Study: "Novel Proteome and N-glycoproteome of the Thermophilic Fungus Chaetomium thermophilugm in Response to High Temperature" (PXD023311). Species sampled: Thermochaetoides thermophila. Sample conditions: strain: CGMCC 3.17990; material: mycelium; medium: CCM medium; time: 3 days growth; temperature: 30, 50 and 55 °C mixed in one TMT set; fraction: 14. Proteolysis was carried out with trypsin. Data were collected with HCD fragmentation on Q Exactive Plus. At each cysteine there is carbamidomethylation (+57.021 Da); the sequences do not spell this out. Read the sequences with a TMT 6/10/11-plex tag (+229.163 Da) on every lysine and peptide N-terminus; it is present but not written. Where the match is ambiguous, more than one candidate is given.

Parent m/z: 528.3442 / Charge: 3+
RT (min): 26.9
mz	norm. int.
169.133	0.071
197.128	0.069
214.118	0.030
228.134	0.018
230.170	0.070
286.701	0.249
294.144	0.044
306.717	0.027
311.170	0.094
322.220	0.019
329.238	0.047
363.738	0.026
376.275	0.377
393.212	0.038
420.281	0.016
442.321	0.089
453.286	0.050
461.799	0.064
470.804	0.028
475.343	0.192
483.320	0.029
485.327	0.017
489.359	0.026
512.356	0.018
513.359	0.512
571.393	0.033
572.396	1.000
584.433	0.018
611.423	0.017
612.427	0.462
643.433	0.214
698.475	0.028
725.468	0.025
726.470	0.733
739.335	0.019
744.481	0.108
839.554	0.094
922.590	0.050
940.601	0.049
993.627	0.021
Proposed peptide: VLAVNLTAPVK
Match probability: 0.99
Other contenders: none
PTMs: only the fixed ones | Chemical formula: C68[13C]8H133N15[15N]2O18 | Mass error: -7.3 ppm | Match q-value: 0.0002 | Protein: Uncharacterized protein (CTHT_0071030, G0SFJ2) | Protein positions: 126-136 | Organism: Chaetomium thermophilum | Order not fixed by the main ion series: none
Ion assignments: [(169.13, "internal PV-CO"), (197.13, "internal PV"), (214.12, "internal VN"), (228.13, "internal NL"), (230.17, "cleaved tag"), (286.70, "y3 2+"), (322.22, "y4 2+"), (329.24, "b1"), (363.74, "y5-H2O 2+"), (376.28, "y1"), (420.28, "y6-H2O 2+"), (442.32, "b2"), (475.34, "y2"), (513.36, "b3"), (572.40, "y3"), (584.43, "a4"), (612.43, "b4"), (643.43, "y4"), (698.48, "a5"), (726.47, "b5"), (744.48, "y5"), (839.55, "b6"), (922.59, "b7-H2O"), (940.60, "b7"), (993.63, "b8-H2O")]